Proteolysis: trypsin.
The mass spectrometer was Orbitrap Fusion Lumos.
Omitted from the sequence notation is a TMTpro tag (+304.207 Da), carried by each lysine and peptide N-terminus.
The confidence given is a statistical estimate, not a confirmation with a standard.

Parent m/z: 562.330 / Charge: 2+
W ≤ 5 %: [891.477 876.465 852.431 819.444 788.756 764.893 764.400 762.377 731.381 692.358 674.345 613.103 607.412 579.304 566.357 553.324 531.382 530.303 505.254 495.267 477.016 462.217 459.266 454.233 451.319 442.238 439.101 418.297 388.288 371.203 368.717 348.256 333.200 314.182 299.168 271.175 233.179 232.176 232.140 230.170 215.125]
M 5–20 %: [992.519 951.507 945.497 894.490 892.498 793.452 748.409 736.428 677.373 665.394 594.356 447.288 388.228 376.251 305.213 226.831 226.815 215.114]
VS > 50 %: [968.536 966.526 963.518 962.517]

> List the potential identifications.
AAFAAGVGR
Confidence: confident, 99%
Other candidates: none found

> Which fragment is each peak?
215.114,y2-NH3
232.140,y2
299.168,int(AAGV)
305.213,whole tag
314.182,y3-NH3
348.256,a1
371.203,y4-NH3
376.251,b1
388.228,y4
442.238,y5-NH3
447.288,b2
459.266,y5
530.303,y6
553.324,precursor-H2O²⁺
566.357,a3
594.356,b3
665.394,b4
677.373,y7
731.381,y8-NH3
736.428,b5
748.409,y8
793.452,b6

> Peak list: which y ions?
y2, y4, y5, y6, y7 and y8.